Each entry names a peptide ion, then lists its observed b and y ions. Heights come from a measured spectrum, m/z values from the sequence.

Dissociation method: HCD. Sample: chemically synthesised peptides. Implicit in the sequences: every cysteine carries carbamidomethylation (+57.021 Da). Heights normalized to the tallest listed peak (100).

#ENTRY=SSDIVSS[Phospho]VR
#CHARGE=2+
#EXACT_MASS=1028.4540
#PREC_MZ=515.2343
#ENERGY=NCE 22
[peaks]
175.0713 20 "b2+"
175.1190 6 "y1+"
274.1874 6 "y2+"
290.0983 52 "b3+"
370.6888 3 "y6++"
403.1823 40 "b4+"
428.2022 4 "y7++"
441.1857 10 "y3+"
471.7182 4 "y8++"
502.2508 21 "b5+"
528.2178 50 "y4+"
589.2828 3 "b6+"
627.2862 100 "y5+"
740.3702 23 "y6+"
855.3972 35 "y7+"
942.4292 1 "y8+"
//

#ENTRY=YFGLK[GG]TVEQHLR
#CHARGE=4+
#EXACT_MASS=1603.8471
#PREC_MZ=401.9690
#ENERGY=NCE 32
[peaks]
175.1190 69 "y1+"
213.1346 12 "y3++"
277.1639 6 "y4++"
311.1390 22 "b2+"
341.6852 13 "y5++"
368.1605 24 "b3+"
391.2194 15 "y6++"
413.2386 20 "y9+++"
425.2619 48 "y3+"
441.7432 29 "y7++"
462.2529 7 "b7++"
553.3205 43 "y4+"
562.8122 11 "y8++"
619.3542 11 "y9++"
682.3631 100 "y5+"
781.4315 36 "y6+"
882.4792 51 "y7+"
//

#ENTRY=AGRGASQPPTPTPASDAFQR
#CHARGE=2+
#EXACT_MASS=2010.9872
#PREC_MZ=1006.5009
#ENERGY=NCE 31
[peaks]
521.2831 100 "y4+"
628.3162 25 "b7+"
692.8464 25 "y13++"
1384.6855 50 "y13+"
1491.7186 75 "b16+"
//